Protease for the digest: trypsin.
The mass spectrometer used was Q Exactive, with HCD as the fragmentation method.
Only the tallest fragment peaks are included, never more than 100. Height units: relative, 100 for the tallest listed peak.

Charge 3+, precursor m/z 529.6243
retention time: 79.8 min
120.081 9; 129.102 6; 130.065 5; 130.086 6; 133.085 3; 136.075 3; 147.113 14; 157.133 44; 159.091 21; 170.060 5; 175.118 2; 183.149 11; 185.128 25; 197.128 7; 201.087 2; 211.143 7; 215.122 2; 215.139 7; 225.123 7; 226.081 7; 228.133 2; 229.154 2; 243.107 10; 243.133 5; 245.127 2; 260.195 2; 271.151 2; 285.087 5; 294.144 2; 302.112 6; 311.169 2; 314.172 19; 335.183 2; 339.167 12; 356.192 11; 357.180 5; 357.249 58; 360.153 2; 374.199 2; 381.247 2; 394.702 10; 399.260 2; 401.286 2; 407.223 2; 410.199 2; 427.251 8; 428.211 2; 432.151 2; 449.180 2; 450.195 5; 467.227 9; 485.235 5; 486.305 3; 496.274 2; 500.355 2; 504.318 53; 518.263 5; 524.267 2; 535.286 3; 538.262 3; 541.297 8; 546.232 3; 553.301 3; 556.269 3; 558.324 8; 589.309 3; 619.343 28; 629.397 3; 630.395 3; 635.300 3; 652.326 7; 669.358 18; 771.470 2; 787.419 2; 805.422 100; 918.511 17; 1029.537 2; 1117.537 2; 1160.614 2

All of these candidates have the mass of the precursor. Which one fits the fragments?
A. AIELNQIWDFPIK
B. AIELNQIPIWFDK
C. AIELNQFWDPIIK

A
Matched b and y fragment ions: 13 for A, 9 for B and 10 for C.

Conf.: very high, 99%
Identified fragments:
y1 147.113
y2 260.195
y3 357.249
y4 504.318
y5 619.343
y6 805.422
y7 918.511
y9 1160.614
b2 185.128
b3 314.172
b4 427.251
b5 541.297
b6 669.358
y1-H2O 129.102
y1-NH3 130.086
y4-H2O 486.305
y6-H2O 787.419
y6-NH3 2+ 394.702
y8-NH3 1029.537
b5-NH3 524.267
b6-NH3 652.326
a2 157.133
a4 399.260
internal PI-CO 183.149
internal PI 211.143
internal IE-CO 215.139
internal IE-H2O 225.123
internal LN 228.133
internal NQ 243.107
internal IE 243.133
internal FP 245.127
internal WD 302.112
internal LNQ 356.192
internal DFP 360.153
internal WDF 449.180
internal ELNQ 485.235
internal WDFP 546.232
imm F 120.081
imm W 159.091